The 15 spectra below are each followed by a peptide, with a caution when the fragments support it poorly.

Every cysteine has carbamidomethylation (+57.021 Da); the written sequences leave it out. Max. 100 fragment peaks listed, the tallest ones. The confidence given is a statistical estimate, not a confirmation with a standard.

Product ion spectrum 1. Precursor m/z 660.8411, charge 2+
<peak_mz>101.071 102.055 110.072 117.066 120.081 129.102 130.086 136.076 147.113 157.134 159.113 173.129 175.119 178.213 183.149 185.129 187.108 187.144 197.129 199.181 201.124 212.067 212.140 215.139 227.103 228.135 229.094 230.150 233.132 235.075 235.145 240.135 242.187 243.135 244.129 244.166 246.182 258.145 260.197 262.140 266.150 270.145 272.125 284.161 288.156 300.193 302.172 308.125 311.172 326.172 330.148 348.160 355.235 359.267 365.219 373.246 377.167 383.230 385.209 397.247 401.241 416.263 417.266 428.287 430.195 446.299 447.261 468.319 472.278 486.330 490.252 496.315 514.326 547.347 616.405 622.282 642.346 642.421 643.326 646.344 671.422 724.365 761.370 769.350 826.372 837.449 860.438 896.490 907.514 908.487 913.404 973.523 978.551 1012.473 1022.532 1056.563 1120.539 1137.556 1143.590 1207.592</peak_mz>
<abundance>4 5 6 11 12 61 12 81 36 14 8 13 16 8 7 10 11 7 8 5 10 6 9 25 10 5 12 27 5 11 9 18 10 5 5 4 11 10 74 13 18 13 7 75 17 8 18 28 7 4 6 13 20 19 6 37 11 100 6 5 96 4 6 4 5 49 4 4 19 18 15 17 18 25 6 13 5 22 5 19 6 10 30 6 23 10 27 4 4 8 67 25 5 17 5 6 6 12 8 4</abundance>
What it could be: no reliable match
Measured neutral mass: 1319.668 Da

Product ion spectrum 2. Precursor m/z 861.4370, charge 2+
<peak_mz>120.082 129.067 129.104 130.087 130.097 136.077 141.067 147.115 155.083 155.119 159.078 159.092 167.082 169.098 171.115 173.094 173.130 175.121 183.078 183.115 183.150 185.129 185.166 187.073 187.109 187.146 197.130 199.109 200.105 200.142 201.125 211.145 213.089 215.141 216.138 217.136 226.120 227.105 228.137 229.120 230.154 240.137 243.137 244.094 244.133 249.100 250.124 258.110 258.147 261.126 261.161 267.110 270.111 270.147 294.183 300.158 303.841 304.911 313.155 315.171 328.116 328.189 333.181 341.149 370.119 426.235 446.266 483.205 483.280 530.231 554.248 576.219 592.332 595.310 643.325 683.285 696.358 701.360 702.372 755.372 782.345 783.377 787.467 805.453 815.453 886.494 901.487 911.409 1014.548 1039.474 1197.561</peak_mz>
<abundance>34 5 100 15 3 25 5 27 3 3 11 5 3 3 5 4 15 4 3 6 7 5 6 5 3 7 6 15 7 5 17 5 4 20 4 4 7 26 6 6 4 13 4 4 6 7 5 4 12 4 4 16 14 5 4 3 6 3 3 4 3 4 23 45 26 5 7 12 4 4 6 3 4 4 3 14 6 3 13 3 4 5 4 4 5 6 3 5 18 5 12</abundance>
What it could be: unidentified
Measured neutral mass: 1720.859 Da

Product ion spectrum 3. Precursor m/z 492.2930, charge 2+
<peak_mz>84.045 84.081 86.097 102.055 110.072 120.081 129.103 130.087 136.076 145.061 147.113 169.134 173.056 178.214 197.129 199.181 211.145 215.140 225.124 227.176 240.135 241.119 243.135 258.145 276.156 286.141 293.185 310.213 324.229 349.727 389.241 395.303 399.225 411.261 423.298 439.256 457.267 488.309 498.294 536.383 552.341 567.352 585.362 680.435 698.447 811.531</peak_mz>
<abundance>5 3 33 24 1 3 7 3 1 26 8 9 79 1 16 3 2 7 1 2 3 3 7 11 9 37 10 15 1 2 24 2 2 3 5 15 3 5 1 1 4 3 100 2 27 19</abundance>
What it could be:
  (ac)-ELLPVLEK picked at isotope +1	highly likely, 90%
Modifications: acetylation on the N-terminus
Elemental formula: C46H79N9O14
Theoretical neutral mass: 981.5746 Da
Cleavages seen: 7 of 7
Measured neutral mass: 982.571 Da (M+1 peak)
Order not fixed by the main ion series: none
Ion assignments:
immonium E-H2O	84.045
immonium K-NH3	84.081
immonium L/I	86.097
immonium E	102.055
y1-H2O	129.103
y1-NH3	130.087
y1	147.113
internal PV-CO	169.134
internal PV	197.129
internal LL-CO	199.181
internal LP	211.145
internal LE-CO	215.140
internal LE-H2O	225.124
internal LL	227.176
internal LE	243.135
y2-H2O	258.145
y2	276.156
y5²⁺	293.185
internal LPV	310.213
internal LLP	324.229
y6²⁺	349.727
y3	389.241
internal LLPV	423.298
internal PVLE	439.256
y4	488.309
y5-H2O	567.352
y5	585.362
y6-H2O	680.435
y6	698.447
y7	811.531

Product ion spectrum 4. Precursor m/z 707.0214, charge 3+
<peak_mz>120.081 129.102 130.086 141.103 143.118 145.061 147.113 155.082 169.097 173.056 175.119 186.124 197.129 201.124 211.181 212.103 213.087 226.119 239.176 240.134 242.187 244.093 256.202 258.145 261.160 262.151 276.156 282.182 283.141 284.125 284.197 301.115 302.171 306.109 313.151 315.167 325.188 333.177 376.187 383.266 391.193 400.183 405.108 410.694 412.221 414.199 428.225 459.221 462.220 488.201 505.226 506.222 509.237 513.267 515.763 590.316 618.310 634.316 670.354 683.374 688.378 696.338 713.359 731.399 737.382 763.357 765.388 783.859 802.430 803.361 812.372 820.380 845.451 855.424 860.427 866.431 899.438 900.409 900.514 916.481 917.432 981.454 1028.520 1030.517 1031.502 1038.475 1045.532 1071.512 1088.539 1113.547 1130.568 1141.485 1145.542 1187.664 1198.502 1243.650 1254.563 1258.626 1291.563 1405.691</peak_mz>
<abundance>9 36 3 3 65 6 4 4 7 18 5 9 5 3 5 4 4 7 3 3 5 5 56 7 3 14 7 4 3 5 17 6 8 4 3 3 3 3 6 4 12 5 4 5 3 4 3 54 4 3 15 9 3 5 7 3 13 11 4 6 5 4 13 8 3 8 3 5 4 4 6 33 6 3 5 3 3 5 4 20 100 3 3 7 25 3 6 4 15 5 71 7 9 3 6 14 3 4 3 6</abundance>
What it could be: not identified
Measured neutral mass: 2118.042 Da

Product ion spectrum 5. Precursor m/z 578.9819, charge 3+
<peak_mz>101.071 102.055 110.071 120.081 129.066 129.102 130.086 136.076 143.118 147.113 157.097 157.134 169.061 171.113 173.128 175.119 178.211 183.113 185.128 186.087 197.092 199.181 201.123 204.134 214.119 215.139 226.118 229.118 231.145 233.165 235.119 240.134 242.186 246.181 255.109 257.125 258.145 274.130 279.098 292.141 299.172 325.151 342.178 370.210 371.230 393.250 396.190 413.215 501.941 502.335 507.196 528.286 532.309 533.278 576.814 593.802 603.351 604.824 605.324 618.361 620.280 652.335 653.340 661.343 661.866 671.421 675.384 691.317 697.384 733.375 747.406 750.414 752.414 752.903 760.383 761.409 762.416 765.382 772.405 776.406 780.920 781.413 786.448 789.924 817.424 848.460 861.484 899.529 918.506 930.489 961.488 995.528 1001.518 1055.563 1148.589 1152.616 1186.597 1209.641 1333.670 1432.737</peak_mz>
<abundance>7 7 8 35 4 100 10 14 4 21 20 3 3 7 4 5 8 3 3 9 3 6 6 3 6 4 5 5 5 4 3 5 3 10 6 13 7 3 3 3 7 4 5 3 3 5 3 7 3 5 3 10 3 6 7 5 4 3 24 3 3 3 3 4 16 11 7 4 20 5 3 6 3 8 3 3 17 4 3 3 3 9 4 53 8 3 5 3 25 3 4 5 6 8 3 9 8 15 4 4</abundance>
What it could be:
  (ac)-IGQALGPHGVSGPQFVK picked at isotope +1	highly likely, 95%
  (ac)-IGQ(deam)ALGPHGVSGPQFVK	less likely, 5%
A deamidated peptide is hard to tell from a heavier isotope of the unmodified one.
Modifications: acetylation on the N-terminus
Elemental formula: C79H124N22O22
Theoretical neutral mass: 1732.9261 Da
Cleavages seen: 15 of 16
Measured neutral mass: 1733.924 Da (M+1 peak)
Order not fixed by the main ion series: P13-Q14
Ion assignments, assuming the first:
immonium Q	101.071
immonium H	110.071
immonium F	120.081
y1-H2O	129.102
y1-NH3	130.086
internal LG-CO	143.118
y1	147.113
internal GV	157.097
internal LG	171.113
a2	185.128
internal GQ	186.087
internal PQ	226.118
internal PH	235.119
y2	246.181
internal GQA	257.125
internal GPH	292.141
internal GQAL	370.210
y3	393.250
y10²⁺	528.286
y11²⁺	576.814
y12²⁺	605.324
y5	618.361
y13²⁺	661.866
y6	675.384
y14²⁺	697.384
y15-H2O²⁺	752.414
y15-NH3²⁺	752.903
y15²⁺	761.409
y7	762.416
y16-H2O²⁺	780.920
y16-NH3²⁺	781.413
y16²⁺	789.924
y8	861.484
y9	918.506
y10	1055.563
y11	1152.616
y12	1209.641

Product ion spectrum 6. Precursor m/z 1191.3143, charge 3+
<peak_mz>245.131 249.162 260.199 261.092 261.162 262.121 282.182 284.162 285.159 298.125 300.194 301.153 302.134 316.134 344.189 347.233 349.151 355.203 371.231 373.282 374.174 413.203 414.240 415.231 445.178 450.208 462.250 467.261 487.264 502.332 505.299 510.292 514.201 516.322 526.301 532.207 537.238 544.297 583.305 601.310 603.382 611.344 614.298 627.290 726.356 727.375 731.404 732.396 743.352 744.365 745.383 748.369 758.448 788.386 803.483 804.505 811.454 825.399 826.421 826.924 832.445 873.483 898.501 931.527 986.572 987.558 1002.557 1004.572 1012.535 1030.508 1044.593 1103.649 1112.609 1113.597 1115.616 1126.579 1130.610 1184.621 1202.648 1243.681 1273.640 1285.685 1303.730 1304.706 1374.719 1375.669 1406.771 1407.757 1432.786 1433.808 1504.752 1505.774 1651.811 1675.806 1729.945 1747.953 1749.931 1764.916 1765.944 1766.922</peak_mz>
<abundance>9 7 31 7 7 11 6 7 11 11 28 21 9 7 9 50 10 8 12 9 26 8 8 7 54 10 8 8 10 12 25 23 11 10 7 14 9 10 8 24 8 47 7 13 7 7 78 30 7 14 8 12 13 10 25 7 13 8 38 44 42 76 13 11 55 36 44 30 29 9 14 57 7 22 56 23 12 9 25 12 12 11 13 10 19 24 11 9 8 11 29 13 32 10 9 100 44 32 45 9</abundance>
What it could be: none found
Measured neutral mass: 3570.921 Da

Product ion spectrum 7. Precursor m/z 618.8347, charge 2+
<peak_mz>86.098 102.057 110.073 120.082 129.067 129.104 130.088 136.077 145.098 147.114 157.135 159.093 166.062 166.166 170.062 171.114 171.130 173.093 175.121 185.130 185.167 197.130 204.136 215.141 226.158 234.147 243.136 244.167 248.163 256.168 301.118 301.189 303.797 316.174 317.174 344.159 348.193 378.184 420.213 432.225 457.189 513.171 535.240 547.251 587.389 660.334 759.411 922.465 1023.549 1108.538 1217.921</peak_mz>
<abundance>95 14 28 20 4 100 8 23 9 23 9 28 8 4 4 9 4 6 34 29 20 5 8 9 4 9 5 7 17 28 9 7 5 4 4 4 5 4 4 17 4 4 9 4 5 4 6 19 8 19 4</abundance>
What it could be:
  LAAIYGIN(deam)GESK	almost certain, 98%
Modifications: deamidation on N8
Elemental formula: C55H89N13O19
Theoretical neutral mass: 1235.6398 Da
Cleavages seen: 6 of 11
Measured neutral mass: 1235.655 Da
Order not fixed by the main ion series: L1-A2, I4-I7, G9-E10
Ion assignments:
immonium L/I	86.098
immonium E	102.057
y1-H2O	129.104
y1-NH3	130.088
immonium Y	136.077
y1	147.114
a2	157.135
b2	185.130
y2	234.147
b3	256.168
internal AIY	348.193
y4	420.213
y5	535.240

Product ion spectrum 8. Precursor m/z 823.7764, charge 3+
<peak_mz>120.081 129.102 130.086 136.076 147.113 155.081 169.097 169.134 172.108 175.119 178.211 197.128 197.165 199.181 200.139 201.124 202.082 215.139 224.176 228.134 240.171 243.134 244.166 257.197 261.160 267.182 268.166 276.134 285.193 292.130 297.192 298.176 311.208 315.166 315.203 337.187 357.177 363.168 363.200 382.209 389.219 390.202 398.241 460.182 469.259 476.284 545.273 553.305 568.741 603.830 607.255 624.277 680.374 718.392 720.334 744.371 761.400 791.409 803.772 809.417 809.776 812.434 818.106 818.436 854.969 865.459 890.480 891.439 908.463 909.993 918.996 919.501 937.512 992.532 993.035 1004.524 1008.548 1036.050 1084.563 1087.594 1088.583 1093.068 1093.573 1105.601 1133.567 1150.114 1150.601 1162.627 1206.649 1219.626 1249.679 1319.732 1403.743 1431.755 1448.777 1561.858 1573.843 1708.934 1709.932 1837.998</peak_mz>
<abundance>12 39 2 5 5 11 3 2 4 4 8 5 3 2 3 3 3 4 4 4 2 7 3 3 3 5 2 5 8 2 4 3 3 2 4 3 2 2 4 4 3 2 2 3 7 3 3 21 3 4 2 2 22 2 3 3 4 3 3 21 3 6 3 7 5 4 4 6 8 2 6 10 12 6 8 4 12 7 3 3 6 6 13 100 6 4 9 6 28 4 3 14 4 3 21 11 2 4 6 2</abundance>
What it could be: no reliable match
Measured neutral mass: 2468.307 Da

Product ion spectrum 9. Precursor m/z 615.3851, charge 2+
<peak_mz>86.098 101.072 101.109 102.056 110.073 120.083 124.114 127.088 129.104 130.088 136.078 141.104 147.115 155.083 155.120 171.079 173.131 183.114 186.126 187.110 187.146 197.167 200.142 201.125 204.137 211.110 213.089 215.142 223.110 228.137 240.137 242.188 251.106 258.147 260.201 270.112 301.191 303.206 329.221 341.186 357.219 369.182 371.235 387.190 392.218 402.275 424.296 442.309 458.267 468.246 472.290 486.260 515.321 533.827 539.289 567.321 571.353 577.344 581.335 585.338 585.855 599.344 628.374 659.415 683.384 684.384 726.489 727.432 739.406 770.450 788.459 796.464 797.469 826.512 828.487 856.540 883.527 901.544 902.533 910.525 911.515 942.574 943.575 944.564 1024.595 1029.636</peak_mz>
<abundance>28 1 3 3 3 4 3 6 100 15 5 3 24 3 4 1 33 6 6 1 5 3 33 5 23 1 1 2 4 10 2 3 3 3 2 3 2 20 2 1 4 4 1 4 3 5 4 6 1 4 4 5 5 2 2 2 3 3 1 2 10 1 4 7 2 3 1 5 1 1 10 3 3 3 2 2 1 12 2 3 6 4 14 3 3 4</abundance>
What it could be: no peptide assigned
Measured neutral mass: 1228.756 Da

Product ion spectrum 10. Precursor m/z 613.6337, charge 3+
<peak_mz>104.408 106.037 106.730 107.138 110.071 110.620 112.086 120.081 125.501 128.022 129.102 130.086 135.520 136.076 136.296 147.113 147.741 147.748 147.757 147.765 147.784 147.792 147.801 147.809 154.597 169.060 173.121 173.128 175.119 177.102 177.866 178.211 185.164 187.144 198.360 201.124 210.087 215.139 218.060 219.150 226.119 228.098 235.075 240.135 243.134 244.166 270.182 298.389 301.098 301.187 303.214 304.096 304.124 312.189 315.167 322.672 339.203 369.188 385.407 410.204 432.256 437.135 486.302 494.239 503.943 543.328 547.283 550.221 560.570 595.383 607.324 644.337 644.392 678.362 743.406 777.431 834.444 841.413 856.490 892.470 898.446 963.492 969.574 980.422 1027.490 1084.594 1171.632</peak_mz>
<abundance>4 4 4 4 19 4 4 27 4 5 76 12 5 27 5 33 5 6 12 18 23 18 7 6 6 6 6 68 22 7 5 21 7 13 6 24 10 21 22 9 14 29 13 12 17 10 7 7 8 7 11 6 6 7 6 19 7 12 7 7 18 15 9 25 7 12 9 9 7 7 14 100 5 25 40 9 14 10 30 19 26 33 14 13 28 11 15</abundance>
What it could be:
  GCTISM(ox)SDIIVPDEKR picked at isotope +2	almost certain, 99%
Modifications: oxidation on M6
Elemental formula: C75H129N21O28S2
Theoretical neutral mass: 1835.8757 Da
Cleavages seen: 11 of 15
Measured neutral mass: 1837.879 Da (M+2 peak)
Order not fixed by the main ion series: G1-C2, T3-M6
Ion assignments:
immonium R-NH3	112.086
y1	175.119
b2	218.060
b3-H2O	301.098
y2	303.214
y5²⁺	322.672
y3	432.256
internal SM(ox)SD	437.135
y4	547.283
y5	644.337
y6	743.406
y7	856.490
y8	969.574
y9	1084.594
y10	1171.632

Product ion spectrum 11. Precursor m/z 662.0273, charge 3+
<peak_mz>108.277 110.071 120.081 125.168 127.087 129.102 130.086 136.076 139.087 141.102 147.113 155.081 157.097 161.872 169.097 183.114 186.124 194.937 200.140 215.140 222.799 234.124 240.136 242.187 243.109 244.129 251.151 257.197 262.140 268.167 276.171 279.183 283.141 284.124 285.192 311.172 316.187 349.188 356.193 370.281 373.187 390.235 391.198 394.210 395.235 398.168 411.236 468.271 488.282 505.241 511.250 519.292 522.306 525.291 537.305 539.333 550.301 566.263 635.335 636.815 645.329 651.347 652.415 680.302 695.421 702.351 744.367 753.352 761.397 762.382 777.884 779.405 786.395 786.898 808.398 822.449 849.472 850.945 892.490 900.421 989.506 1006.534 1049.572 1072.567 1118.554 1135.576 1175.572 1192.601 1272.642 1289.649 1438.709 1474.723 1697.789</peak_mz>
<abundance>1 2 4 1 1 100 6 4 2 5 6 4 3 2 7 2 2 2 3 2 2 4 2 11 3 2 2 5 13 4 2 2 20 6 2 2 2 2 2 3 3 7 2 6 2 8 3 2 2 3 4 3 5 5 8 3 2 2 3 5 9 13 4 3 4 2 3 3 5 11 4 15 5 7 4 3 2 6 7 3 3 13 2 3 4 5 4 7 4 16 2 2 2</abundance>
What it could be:
  (ac)-LKKPANPGENIQNFKDK picked at isotope +1	highly likely, 95%
Modifications: acetylation on the N-terminus
Elemental formula: C88H143N25O27
Theoretical neutral mass: 1982.0585 Da
Cleavages seen: 14 of 16
Measured neutral mass: 1983.060 Da (M+1 peak)
Order not fixed by the main ion series: L1-K3
Ion assignments:
immonium F	120.081
y1-H2O	129.102
y1-NH3	130.086
y1	147.113
y2-H2O	244.129
y2	262.140
internal PAN	283.141
internal PGE	284.124
internal NIQ	356.193
y3	390.235
internal FKD	391.198
internal NPGE	398.168
internal KPAN	411.236
internal NFKD	505.241
internal PGENI	511.250
y4-H2O	519.292
y4	537.305
internal PANPGE	566.263
y11-NH3²⁺	636.815
y11²⁺	645.329
y5	651.347
y12²⁺	702.351
y6-H2O	761.397
y6-NH3	762.382
y14-NH3²⁺	777.884
y6	779.405
y14²⁺	786.395
y14²⁺ iso1	786.898
y7	892.490
y8-NH3	989.506
y8	1006.534
y9-NH3	1118.554
y9	1135.576
y10-NH3	1175.572
y10	1192.601
y11	1289.649
y13	1474.723

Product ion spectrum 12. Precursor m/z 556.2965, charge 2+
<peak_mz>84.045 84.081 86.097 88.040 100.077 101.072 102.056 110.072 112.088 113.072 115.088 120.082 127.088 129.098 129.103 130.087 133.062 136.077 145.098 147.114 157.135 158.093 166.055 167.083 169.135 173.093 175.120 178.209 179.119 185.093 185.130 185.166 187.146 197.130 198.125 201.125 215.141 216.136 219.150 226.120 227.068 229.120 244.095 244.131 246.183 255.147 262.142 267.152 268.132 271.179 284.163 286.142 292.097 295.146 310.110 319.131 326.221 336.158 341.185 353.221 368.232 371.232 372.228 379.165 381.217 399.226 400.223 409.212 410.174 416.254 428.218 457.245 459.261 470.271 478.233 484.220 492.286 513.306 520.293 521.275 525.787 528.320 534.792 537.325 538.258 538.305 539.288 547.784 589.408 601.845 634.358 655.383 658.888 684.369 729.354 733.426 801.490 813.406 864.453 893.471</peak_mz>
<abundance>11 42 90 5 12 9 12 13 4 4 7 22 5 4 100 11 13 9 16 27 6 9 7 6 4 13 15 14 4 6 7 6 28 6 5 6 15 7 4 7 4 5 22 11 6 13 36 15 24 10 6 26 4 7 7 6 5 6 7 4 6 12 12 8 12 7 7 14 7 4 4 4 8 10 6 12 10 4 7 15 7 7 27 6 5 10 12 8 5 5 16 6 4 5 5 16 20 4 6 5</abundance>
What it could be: unidentified
Measured neutral mass: 1110.578 Da

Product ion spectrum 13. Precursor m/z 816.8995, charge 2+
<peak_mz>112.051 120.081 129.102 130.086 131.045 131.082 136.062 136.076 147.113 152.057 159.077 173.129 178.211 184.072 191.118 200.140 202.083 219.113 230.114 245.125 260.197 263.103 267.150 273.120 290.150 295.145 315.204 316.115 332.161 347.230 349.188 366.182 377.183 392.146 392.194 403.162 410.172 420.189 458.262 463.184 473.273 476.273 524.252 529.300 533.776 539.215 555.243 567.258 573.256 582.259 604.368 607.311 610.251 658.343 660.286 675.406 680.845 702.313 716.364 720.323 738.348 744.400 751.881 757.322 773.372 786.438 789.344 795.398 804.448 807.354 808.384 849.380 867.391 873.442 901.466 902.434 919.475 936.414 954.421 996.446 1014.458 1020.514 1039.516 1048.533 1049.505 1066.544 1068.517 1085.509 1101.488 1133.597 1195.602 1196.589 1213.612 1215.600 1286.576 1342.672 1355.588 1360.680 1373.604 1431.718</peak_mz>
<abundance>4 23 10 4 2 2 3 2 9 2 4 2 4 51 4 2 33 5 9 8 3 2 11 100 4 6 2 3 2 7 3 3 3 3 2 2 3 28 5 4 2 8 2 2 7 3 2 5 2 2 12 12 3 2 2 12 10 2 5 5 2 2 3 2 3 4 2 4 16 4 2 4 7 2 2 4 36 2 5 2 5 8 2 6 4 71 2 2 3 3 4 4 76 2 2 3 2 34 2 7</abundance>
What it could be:
  (ac)-SAAFFFDEAKESLK picked at isotope +1	almost certain, 99%
Modifications: acetylation on the N-terminus
Elemental formula: C76H110N16O24
Theoretical neutral mass: 1630.7879 Da
Cleavages seen: 13 of 13
Measured neutral mass: 1631.784 Da (M+1 peak)
Order not fixed by the main ion series: none
Ion assignments:
immonium F	120.081
y1-H2O	129.102
y1-NH3	130.086
y1	147.113
internal AF-CO	191.118
internal AK	200.140
internal AF	219.113
y2	260.197
internal FD	263.103
internal FF-CO	267.150
internal AAF	290.150
internal FF	295.145
internal DEA	316.115
y3	347.230
internal AFF	366.182
internal FDE	392.146
internal FFD	410.172
y4-H2O	458.262
internal FDEA	463.184
y4	476.273
y9²⁺	533.776
internal FFDE	539.215
y5	604.368
y10²⁺	607.311
y6	675.406
y11²⁺	680.845
y12²⁺	716.364
y13²⁺	751.881
y7-H2O	786.438
y7	804.448
y8-H2O	901.466
y8	919.475
y9-H2O	1048.533
y9	1066.544
y10-H2O	1195.602
y10-NH3	1196.589
y10	1213.612
y11-H2O	1342.672
b12-NH3	1355.588
y11	1360.680
y12	1431.718

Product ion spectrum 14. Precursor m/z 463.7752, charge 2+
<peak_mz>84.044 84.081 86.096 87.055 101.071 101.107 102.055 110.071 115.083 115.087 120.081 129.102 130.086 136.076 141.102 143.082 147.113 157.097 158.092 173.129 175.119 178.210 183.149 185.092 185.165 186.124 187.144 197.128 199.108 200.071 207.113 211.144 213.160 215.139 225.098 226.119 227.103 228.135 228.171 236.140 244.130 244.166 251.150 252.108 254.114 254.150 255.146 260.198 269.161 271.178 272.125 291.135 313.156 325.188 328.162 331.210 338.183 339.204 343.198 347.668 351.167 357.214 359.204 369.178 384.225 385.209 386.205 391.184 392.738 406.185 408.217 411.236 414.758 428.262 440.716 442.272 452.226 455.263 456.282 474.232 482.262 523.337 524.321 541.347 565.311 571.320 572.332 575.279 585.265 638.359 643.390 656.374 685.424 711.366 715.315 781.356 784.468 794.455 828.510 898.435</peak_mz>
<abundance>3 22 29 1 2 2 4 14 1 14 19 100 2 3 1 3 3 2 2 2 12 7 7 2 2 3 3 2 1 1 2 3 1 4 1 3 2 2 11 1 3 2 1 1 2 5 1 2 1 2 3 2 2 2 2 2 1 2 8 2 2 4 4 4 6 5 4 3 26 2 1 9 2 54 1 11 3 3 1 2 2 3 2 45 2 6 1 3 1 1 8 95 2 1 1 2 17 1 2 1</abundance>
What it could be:
  (ac)-VKDLPGVR picked at isotope +1	highly likely, 90%
Modifications: acetylation on the N-terminus
Elemental formula: C41H72N12O12
Theoretical neutral mass: 924.5393 Da
Cleavages seen: 6 of 7
Measured neutral mass: 925.536 Da (M+1 peak)
Order not fixed by the main ion series: G6-V7
Ion assignments:
immonium K-NH3	84.081
immonium L/I	86.096
immonium K	101.107
internal GV-CO	129.102
internal GV	157.097
y1-NH3	158.092
y1	175.119
internal LP-CO	183.149
internal LP	211.144
internal KD	244.130
internal PGV	254.150
y5²⁺	271.178
y3	331.210
a3	357.214
y7-NH3²⁺	384.225
b3	385.209
y7²⁺	392.738
y4-NH3	411.236
y4	428.262
y5-NH3	524.321
y5	541.347
y6-H2O	638.359
y6	656.374
y7	784.468

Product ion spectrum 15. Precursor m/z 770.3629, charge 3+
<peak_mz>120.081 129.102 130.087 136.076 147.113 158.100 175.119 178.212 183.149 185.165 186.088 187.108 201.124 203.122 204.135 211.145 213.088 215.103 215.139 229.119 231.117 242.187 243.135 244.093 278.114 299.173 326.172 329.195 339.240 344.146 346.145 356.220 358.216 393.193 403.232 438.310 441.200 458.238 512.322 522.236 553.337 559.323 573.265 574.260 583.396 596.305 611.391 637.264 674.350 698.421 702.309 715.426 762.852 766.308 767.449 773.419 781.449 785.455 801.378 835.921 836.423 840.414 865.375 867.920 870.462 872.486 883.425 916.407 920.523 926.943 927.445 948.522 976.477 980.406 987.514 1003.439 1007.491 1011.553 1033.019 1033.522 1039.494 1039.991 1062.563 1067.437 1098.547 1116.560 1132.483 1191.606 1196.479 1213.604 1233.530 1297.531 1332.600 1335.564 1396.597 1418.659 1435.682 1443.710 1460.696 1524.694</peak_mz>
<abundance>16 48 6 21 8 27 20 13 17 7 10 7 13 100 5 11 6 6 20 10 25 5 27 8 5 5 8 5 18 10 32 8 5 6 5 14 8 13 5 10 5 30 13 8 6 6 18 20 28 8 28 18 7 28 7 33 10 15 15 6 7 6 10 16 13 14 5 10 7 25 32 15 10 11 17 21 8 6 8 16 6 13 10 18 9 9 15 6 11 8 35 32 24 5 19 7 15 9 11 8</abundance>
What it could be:
  MVDLDPIKVTESDVEDEM(ox)AR picked at isotope +1	almost certain, 99%
Modifications: oxidation on M18
Elemental formula: C95H158N24O38S2
Theoretical neutral mass: 2307.0610 Da
Cleavages seen: 15 of 19
Measured neutral mass: 2308.067 Da (M+1 peak)
Order not fixed by the main ion series: M1-V2, L4-D5, P6-I7, M18-A19
Ion assignments:
y1	175.119
a2	203.122
b2	231.117
internal LDP	326.172
y3-CH4SO	329.195
internal PIK	339.240
internal DLD	344.146
b3	346.145
y3	393.193
internal PIKV	438.310
internal DLDP	441.200
y4-CH4SO	458.238
y4	522.236
y5-CH4SO	573.265
b5	574.260
y5	637.264
y6-CH4SO	702.309
y13²⁺	762.852
y6	766.308
y7-CH4SO	801.378
y15-CH4SO²⁺	835.921
b15²⁺	836.423
y7	865.375
y15²⁺	867.920
y8-CH4SO	916.407
y8	980.406
y9-CH4SO	1003.439
y18-CH4SO²⁺	1007.491
b9	1011.553
y18²⁺	1039.494
y18²⁺ iso1	1039.991
y9	1067.437
y10-CH4SO	1132.483
y10	1196.479
y11-CH4SO	1233.530
y11	1297.531
y12-CH4SO	1332.600
y12	1396.597
b13	1443.710
y13-CH4SO	1460.696
y13	1524.694

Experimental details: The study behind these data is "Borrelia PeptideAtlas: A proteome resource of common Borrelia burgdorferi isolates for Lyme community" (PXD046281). Organism(s): Borreliella burgdorferi.